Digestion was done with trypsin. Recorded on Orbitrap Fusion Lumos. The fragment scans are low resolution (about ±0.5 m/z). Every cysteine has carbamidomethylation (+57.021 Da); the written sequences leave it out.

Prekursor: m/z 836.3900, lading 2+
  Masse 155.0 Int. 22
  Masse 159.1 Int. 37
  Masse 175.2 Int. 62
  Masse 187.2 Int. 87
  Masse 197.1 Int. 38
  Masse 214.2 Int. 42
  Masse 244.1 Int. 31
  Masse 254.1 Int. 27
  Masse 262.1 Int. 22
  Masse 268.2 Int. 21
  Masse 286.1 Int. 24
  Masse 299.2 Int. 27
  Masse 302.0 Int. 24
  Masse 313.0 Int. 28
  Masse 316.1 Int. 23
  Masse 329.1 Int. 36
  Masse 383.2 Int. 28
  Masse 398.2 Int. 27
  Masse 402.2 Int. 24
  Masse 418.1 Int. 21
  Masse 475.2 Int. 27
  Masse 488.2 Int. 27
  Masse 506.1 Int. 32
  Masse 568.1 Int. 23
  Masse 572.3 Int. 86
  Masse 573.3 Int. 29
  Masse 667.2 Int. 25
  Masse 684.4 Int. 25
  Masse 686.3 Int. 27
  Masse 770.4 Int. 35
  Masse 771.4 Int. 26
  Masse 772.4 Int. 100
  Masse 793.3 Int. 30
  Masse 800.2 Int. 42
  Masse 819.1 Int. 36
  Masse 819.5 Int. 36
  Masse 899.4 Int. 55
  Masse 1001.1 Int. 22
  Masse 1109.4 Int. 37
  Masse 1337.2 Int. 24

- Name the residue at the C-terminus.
  Arginine, written R.

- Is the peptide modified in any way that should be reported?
  Modifications to report: none.

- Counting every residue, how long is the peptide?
  Residue count: 15.

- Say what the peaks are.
  175.2: y1+
418.1: y3+
475.2: y4+
572.3: y5+
686.3: y6+
800.2: y7+
899.4: y8+
197.1: b2-H2O+
268.2: b3-H2O+
383.2: b4-H2O+
187.2: a2+
286.1: b3+ or y2-H2O+
159.1: W immonium
573.3: y5+ isotope

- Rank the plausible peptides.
  LTADGEWVNNPGNER
Confidence: 0.99

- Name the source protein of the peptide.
  Intermembrane phospholipid transporter YhdP (yhdP, P46474), residues 1037 to 1051.